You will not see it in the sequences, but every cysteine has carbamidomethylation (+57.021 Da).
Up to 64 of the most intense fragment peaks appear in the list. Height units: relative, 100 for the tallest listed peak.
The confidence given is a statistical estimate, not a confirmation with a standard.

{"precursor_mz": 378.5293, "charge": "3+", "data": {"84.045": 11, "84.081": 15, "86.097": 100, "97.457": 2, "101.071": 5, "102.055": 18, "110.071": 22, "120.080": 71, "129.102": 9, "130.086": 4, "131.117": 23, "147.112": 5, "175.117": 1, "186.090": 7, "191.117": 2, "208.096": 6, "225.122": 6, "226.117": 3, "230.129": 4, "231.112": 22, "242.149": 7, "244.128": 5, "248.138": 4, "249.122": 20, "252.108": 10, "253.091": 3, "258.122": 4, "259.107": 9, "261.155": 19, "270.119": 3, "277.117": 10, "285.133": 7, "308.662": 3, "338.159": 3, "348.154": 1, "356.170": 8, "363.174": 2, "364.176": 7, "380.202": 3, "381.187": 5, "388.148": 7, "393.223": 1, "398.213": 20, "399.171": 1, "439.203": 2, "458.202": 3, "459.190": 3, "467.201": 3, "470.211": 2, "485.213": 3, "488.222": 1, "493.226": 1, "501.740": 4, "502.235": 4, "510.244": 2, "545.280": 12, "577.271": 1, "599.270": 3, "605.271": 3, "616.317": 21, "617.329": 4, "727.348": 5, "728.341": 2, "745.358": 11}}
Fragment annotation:
147.11 → y1 +K
261.16 → y2 +N
398.21 → y3 +H
545.28 → y4 +F
616.32 → y5 +A
308.66 → y5^2
745.36 → y6 +E
249.12 → y6^3
242.15 → b2 +LQ
129.10 → y1-H2O
130.09 → y1-NH3
244.13 → y2-NH3
380.20 → y3-H2O
381.19 → y3-NH3
727.35 → y6-H2O
364.18 → y6-H2O^2
501.74 → y8-H2O^2
502.24 → y8-NH3^2
225.12 → b2-NH3
252.11 → int(HN)
259.11 → int(FE-H2O)
277.12 → int(FE)
285.13 → int(FH)
348.15 → int(FEA)
356.17 → int(AFH)
470.21 → int(AFHN)
485.21 → int(EAFH)
84.05 → Imm-E-H2O
84.08 → Imm-K-NH3
86.10 → Imm-L/I
101.07 → Imm-Q
102.06 → Imm-E
110.07 → Imm-H
120.08 → Imm-F
Proposed peptide: LQFEAFHNK
Estimated probability: 99%
Other contenders: nothing close
Modified residues: none | Chemical formula: C53H76N14O14 | Calculated mass: 1132.5665 Da | Share of listed intensity explained: 78% | Backbone bonds with an ion: 7 of 8 | Organism: Aedes aegypti | Measured neutral mass: 1132.566 Da

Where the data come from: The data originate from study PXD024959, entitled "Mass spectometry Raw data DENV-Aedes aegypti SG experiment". Species listed for the study: Aedes aegypti and Dengue virus. Digestion of the proteins employed trypsin.